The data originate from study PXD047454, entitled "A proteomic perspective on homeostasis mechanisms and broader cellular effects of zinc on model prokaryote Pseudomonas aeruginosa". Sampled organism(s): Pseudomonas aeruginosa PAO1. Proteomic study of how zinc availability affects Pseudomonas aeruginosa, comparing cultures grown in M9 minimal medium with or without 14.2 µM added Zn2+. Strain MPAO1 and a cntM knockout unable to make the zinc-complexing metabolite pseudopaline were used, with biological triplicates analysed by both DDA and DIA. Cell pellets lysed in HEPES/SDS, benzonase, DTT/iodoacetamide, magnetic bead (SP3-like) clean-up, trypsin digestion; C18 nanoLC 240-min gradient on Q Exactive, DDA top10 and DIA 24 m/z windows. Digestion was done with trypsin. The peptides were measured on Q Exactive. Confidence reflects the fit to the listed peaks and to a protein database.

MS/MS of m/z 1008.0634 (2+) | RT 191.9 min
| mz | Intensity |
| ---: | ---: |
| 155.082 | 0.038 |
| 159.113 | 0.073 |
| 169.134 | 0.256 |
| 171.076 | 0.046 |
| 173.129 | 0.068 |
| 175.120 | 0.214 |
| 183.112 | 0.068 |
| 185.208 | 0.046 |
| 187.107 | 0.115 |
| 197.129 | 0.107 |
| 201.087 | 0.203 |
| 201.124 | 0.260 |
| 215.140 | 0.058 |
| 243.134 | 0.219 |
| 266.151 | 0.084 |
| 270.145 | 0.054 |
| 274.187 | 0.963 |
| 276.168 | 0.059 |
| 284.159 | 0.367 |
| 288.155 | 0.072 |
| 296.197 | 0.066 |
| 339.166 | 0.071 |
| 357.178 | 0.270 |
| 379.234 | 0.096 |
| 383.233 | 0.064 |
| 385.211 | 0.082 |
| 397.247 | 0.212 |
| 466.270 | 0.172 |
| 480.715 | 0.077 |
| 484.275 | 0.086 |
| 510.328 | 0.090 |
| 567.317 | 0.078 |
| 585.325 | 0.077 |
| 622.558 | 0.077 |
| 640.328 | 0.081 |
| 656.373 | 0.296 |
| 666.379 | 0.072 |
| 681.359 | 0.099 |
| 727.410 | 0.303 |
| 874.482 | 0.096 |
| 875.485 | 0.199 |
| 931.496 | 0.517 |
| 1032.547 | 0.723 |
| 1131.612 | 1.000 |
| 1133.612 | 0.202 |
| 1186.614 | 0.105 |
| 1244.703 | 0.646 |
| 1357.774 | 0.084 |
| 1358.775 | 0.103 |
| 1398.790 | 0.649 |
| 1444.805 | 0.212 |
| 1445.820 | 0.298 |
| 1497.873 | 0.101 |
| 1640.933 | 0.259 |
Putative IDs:
- SVTSPVSLIVTGFAPVADVR (prob. 99%)
Theoretical neutral mass: 2014.1099 Da; Matched intensity: 72%; Protein: Phosphoribosylformylglycinamidine synthase (purL, Q9HXN2)
Peaks accounted for:
159.113 → a2+
169.134 → internal PV-CO
173.129 → internal VT-CO
175.120 → y1+
183.112 → internal VT-H2O
187.107 → b2+
197.129 → internal PV
201.124 → internal VT
266.151 → internal SPV-H2O
270.145 → b3-H2O+
274.187 → y2+
284.159 → internal SPV
288.155 → b3+
357.178 → b4-H2O+
397.247 → internal PVSL
510.328 → internal PVSLI
640.328 → b7-H2O+
656.373 → y6+
727.410 → y7+
874.482 → y8+
931.496 → y9+
1032.547 → y10+
1131.612 → y11+
1244.703 → y12+
1357.774 → y13+
1358.775 → y13+ iso1
1444.805 → y14+
1445.820 → y14+ iso1
1640.933 → y16+